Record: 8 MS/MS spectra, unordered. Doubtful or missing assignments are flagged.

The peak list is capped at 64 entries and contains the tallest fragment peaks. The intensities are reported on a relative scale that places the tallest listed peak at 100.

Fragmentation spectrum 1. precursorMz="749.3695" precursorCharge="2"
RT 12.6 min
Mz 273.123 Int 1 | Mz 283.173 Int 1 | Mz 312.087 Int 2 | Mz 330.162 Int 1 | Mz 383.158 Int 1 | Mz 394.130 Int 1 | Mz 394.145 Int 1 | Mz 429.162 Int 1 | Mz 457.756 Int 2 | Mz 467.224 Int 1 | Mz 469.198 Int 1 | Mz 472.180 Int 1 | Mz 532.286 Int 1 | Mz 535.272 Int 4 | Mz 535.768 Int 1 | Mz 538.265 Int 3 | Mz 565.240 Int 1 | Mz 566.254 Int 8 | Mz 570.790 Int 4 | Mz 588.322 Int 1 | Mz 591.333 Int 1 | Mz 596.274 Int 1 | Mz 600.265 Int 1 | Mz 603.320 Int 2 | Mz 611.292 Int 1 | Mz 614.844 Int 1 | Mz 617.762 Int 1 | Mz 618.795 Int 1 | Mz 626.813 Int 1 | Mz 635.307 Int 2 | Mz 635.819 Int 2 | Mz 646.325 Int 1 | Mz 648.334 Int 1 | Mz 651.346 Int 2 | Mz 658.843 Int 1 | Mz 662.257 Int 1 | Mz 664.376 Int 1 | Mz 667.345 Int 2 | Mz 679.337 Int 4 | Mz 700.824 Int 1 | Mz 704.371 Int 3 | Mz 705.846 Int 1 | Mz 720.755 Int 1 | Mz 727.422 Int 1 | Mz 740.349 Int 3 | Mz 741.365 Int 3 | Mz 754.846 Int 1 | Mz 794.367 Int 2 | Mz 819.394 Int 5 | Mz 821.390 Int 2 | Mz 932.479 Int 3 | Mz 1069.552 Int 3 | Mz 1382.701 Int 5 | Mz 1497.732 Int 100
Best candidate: DLEAHIDTANKN(deam)R [60%] / DLEAHIDTAN(deam)KNR [35%]
Same sequence; the site is what is uncertain.
Fragment assignments, assuming the first: precursor (1497.732), b5 (566.254), y7 (819.394), y12 (1382.701), y9++ (535.272), b6 (679.337), y10++ (570.790), y8 (932.479), a5 (538.265), y6 (704.371), a6 (651.346), y11++ (635.307), b7 (794.367), y5 (603.320), a3 (330.162), int. HIDT (467.224), y4 (532.286)

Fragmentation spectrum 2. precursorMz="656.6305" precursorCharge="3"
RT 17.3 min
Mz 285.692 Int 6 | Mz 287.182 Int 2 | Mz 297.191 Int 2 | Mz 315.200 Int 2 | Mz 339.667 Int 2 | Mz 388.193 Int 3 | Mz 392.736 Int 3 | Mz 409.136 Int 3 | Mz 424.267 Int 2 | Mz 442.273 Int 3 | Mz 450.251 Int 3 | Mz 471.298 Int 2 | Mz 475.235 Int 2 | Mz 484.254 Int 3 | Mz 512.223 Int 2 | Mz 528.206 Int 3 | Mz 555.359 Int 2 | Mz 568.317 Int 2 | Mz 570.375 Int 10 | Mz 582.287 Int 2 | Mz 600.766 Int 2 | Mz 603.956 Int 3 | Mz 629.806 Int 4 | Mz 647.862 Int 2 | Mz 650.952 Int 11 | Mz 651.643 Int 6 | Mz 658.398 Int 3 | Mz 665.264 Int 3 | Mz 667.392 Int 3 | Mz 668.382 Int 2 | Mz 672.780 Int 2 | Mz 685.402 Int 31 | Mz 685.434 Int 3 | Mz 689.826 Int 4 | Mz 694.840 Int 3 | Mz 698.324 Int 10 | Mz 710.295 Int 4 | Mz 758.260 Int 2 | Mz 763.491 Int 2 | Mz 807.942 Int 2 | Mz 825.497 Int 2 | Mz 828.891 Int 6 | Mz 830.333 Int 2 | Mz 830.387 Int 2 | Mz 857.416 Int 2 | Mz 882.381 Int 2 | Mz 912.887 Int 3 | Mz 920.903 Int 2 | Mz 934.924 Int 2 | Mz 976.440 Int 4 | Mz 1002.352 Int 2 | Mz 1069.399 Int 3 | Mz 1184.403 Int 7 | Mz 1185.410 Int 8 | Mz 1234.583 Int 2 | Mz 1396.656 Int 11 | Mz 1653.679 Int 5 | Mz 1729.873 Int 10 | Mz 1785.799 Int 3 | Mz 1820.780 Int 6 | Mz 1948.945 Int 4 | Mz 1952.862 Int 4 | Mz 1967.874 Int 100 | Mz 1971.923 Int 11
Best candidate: (pyro)-EAENFHEDDDVDVRPAK [70%]
Fragment assignments: precursor (1967.874), y6 (685.402), precursor-NH3+++ (650.952), y12++ (698.324), y5 (570.375), b10 isotope (1185.410), b10 (1184.403), y5++ (285.692), y14++ (828.891), b14 (1653.679), y12-NH3++ (689.826), b6 (710.295), y11++ (629.806), y7++ (392.736), b9 (1069.399), y8++ (450.251), y15 (1785.799), b4-NH3 (409.136), y6-H2O (667.392), y4 (471.298), int. VRPA (424.267), y3 (315.200), y6-NH3 (668.382), y3-H2O (297.191)

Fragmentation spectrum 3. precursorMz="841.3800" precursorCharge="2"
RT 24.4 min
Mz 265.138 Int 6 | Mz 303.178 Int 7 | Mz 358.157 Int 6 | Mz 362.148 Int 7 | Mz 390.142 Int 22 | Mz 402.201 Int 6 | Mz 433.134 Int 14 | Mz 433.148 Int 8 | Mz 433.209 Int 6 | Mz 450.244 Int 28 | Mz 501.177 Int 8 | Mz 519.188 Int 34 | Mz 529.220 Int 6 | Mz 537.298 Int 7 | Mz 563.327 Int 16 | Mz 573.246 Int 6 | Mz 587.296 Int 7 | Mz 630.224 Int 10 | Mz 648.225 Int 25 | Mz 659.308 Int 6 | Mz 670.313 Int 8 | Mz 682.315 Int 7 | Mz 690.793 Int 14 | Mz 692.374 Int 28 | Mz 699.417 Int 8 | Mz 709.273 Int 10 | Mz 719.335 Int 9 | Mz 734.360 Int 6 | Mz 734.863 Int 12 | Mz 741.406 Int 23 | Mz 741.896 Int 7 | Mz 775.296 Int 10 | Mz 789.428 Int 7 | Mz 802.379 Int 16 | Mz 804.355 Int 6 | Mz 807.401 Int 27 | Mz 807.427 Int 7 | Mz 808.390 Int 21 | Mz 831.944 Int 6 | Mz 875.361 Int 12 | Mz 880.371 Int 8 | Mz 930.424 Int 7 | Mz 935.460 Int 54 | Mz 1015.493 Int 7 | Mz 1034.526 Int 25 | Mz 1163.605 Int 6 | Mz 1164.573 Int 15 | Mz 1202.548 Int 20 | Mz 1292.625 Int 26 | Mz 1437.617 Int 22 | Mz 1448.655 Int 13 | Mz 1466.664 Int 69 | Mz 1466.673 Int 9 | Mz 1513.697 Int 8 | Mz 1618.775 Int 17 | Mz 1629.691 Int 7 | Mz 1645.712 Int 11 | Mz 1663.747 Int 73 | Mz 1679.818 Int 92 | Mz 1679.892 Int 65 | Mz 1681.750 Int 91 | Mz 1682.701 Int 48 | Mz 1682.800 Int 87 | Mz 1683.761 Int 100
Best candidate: no reliable match

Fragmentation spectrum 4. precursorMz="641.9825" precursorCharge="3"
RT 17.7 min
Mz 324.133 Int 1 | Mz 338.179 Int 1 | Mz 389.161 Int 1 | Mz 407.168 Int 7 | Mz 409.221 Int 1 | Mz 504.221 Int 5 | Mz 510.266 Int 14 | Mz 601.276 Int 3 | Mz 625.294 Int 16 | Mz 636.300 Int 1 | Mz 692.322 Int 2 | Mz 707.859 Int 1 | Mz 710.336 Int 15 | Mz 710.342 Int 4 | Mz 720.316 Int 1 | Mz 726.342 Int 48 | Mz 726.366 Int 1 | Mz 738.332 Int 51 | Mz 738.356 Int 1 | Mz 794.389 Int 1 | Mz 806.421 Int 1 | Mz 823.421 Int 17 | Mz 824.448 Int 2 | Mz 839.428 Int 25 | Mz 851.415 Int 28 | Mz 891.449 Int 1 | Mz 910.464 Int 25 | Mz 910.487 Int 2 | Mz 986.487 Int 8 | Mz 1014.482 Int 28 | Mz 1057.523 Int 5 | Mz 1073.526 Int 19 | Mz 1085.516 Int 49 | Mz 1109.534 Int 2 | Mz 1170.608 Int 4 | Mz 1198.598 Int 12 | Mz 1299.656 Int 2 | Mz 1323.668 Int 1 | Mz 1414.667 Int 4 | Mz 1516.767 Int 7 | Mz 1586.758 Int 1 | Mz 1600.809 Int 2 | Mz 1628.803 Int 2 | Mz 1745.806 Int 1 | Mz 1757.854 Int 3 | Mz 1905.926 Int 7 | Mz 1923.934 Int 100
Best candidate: ISFC(cam)LDIHNMSVKAMR at M+2 [40%]
Fragment assignments: y9 (1073.526), b8 (986.487), y12++ (707.859)

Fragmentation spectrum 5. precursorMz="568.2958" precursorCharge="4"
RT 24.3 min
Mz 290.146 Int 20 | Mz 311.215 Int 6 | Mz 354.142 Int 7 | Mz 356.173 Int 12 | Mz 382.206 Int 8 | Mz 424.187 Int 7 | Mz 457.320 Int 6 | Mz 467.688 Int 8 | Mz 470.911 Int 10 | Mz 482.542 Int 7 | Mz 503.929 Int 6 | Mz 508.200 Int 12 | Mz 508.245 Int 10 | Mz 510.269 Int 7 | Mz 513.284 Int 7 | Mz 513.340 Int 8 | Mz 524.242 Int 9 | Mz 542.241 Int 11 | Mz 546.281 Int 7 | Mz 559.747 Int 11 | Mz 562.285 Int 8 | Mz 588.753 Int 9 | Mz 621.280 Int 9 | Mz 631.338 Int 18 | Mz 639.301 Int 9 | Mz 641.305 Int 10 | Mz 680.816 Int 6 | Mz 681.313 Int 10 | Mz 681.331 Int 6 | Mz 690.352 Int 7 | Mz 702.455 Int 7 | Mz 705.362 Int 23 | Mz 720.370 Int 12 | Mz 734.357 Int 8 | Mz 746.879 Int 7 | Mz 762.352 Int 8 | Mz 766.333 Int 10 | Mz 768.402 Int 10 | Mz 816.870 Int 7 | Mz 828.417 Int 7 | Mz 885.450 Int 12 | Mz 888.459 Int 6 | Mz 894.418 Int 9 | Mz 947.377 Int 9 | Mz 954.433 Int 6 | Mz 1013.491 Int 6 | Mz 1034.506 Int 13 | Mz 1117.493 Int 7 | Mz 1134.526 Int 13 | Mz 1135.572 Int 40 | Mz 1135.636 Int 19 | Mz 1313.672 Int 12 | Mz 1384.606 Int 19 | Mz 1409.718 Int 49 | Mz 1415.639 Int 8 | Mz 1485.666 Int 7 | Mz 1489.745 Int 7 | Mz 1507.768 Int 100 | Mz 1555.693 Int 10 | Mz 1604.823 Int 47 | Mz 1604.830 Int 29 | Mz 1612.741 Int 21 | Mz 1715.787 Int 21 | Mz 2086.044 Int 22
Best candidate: AISHEHSPSD(cam)LEAHFVPLVK [15%] / AISH(cam)EHSPSDLEAHFVPLVK [5%] / AISHEH(cam)SPSDLEAHFVPLVK [5%]
Same sequence; the site is what is uncertain.
Fragment assignments, assuming the first: y18 (2086.044), b15 (1715.787), y10-NH3 (1135.636), y18-H2O++ (1034.506), b10++ (559.747), b12++ isotope (681.313), a7 (734.357), b7 (762.352), y6 (702.455), b12++ (680.816)

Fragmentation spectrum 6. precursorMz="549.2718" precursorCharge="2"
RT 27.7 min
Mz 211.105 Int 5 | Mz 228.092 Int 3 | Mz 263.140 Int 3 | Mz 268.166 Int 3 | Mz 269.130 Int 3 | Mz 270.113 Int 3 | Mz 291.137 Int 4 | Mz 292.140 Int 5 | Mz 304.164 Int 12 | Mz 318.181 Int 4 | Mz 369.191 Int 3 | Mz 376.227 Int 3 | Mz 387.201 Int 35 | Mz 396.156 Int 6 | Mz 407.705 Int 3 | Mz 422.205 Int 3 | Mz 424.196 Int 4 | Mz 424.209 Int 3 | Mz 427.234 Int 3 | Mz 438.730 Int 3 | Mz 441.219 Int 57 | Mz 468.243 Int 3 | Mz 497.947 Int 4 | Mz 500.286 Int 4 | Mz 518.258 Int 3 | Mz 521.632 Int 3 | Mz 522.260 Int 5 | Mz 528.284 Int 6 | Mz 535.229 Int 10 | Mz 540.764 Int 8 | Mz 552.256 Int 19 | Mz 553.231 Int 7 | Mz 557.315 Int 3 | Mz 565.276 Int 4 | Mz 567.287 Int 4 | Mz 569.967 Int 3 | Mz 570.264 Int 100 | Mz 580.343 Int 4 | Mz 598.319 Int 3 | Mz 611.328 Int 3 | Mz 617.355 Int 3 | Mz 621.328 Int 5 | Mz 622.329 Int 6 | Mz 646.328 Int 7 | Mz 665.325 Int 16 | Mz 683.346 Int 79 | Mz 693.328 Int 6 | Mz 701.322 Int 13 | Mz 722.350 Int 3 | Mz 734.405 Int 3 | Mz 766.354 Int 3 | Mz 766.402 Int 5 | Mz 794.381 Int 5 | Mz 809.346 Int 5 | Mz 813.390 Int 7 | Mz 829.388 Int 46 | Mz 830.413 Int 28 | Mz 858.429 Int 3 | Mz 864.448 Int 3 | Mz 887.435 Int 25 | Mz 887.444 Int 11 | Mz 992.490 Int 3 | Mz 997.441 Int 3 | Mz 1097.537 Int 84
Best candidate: LN(-nh3)GFLEHER [75%]
Fragment assignments: y4 (570.264), precursor (1097.537), y5 (683.346), y3 (441.219), y6 (830.413), y7 (887.435), y4-H2O (552.256), y2 (304.164), y6-NH3 (813.390), y4-NH3 (553.231), b5 (528.284), b7 (794.381), b2 (211.105), a5 (500.286), y3-NH3 (424.196), int. GFL (318.181)

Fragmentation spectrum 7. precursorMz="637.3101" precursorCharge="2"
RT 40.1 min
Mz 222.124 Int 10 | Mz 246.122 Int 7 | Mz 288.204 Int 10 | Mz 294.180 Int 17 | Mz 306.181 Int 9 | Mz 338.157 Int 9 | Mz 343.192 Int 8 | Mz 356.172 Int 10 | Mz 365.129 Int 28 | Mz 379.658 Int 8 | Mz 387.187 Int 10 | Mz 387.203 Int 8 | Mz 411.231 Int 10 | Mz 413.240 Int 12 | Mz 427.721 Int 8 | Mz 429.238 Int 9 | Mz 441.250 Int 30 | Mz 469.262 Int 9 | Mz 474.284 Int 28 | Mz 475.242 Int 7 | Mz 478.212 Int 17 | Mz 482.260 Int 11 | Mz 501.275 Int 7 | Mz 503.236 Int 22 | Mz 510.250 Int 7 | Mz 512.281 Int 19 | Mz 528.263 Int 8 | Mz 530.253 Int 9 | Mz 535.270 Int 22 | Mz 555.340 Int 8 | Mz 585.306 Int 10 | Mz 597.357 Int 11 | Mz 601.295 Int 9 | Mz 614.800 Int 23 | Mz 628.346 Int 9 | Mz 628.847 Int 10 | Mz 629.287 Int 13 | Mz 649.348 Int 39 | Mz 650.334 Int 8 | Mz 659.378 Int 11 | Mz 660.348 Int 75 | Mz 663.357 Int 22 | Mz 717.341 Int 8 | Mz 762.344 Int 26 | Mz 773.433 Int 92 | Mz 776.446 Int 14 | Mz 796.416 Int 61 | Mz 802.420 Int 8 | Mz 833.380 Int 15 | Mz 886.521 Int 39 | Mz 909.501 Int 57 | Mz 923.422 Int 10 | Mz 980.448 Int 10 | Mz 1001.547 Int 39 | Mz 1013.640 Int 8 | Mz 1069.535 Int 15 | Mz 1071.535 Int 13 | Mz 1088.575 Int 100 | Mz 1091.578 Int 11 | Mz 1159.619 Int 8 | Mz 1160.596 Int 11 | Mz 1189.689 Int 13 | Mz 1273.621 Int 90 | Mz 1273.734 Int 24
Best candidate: (cam)-FC(cam)LFHAFFK [85%]
Calculated monoisotopic mass: 1272.6114 Da; Intensity explained: 34%; Bonds covered: 7 of 8; Residues whose order the peaks leave open: F8-K9
Fragment assignments: precursor (1273.621), y6 (796.416), y7 (909.501), y5 (649.348), y3 (441.250), b2 (365.129), b5 (762.344), y8++ (535.270), b3 (478.212), y2 (294.180), b6 (833.380), y8 (1069.535), int. FHA (356.172), b7 (980.448)

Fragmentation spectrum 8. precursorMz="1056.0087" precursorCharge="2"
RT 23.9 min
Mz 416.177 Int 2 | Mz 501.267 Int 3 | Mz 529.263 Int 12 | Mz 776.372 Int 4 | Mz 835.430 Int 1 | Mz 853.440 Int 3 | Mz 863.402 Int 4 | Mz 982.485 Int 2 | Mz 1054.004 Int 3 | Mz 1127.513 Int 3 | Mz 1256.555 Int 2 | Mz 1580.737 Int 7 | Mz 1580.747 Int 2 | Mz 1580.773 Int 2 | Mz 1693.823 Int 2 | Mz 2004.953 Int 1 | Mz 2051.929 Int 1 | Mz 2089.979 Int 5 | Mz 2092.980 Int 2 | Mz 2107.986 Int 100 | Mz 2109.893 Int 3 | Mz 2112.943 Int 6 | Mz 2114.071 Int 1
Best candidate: SAQELPQVETYSPSAC(cam)SVR at M+2 [90%]
Calculated monoisotopic mass: 2107.9844 Da; Intensity explained: 27%; Bonds covered: 6 of 18; Residues whose order the peaks leave open: S1-E4, P6-V8, T10-Y11, P13-R19
Fragment assignments: b5 (529.263), y14 (1580.737), y8 (863.402), y7 (776.372), b8 (853.440), a5 (501.267), y10 (1127.513), b9 (982.485), y11 (1256.555), b4 (416.177), y15 (1693.823), y18-NH3 (2004.953), b8-H2O (835.430)

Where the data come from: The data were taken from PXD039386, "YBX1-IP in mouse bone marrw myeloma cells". Sample source (organism): Mus musculus. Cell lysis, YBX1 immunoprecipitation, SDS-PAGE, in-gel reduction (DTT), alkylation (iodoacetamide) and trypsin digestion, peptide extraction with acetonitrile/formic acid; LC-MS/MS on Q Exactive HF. Digestion enzyme: trypsin. MS/MS on Q Exactive HF, fragmentation by CID.